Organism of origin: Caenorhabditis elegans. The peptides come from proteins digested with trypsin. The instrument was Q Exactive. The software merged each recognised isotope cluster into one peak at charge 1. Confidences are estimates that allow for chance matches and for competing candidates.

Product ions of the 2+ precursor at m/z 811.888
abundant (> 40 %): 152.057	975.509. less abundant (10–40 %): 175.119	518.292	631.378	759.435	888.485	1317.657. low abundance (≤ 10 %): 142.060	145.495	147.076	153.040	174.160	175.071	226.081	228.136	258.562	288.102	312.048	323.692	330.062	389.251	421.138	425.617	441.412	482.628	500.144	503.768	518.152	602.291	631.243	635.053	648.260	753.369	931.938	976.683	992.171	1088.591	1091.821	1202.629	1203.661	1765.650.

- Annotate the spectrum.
  y1 = 175.12, y3 = 389.25, y4 = 518.29, y5 = 631.38, y6 = 759.44, y7 = 888.49, y8 = 975.51, y9 = 1088.59, y10 = 1202.63, y11 = 1317.66, b2 = 175.07, b4 = 421.14, b6 = 648.26, b3-H2O = 288.10, b5-NH3 = 518.15, b6-NH3 = 631.24, a2 = 147.08, int. NL = 228.14

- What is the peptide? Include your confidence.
  SSMDNLSEQIETLR, 99%